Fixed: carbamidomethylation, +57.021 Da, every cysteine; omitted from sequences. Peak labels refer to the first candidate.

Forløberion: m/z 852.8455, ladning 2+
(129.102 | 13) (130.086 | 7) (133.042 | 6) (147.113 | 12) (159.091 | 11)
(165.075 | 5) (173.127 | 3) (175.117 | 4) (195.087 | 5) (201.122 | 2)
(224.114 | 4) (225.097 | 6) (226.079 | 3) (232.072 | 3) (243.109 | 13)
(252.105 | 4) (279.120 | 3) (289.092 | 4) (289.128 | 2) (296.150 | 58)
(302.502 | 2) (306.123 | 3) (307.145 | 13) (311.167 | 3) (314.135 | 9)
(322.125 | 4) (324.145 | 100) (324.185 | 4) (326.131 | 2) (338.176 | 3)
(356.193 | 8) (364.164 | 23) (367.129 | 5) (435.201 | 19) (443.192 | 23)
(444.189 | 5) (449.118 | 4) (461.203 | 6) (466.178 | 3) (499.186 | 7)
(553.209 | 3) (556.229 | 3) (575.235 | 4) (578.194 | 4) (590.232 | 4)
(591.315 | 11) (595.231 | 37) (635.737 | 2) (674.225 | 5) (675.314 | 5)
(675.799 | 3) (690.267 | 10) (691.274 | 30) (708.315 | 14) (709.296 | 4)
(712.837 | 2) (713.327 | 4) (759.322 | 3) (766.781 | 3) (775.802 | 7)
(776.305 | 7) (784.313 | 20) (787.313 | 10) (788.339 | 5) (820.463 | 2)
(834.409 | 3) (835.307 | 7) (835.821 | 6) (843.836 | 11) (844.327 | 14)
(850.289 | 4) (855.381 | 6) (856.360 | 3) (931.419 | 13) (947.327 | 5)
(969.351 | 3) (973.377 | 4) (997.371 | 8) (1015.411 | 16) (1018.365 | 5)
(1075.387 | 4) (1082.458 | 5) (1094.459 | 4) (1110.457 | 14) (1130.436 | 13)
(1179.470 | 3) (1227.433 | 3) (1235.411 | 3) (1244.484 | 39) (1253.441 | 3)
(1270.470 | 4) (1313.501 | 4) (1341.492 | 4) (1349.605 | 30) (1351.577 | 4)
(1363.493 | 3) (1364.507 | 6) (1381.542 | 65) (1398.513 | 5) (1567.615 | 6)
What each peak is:
y1 +K: 147.113
y2 +C: 307.145
y3 +G: 364.164
y4 +A: 435.201
y5 +C: 595.231
y6 +I: 708.315
y7 +F: 855.381
y8 +C: 1015.411
y9 +D: 1130.436
y10 +N: 1244.484
y11 +H: 1381.542
y11(2+): 691.274
y12 +W: 1567.615
y12(2+): 784.313
b2 +HW: 324.145
b3 +H: 461.203
b5 +ND: 690.267
b7 +CF: 997.371
b7(2+): 499.186
b8 +I: 1110.457
y1-H2O: 129.102
y1-NH3: 130.086
y11-NH3: 1364.507
y12-NH3(2+): 775.802
b3-H2O: 443.192
a2: 296.150
a8: 1082.458
precursor-H2O(2+): 843.836
precursor-NH3(2+): 844.327
imm C(cam): 133.042
imm W: 159.091
y12-NH3(2+) isotope: 776.305
Ranking: {"HWHNDCFICAGCK": 0.99}
Modified residues: only the fixed ones
Chemical formula: C72H101N23O20S3
Calculated mass: 1703.6755 Da
Precursor mass error: +0.5 ppm
Bonds covered: 12 of 12
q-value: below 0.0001
Neutral mass: 1703.676 Da

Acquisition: The sample comes from Nasonia vitripennis. The peptides result from digestion with trypsin. Instrument | Q Exactive HF.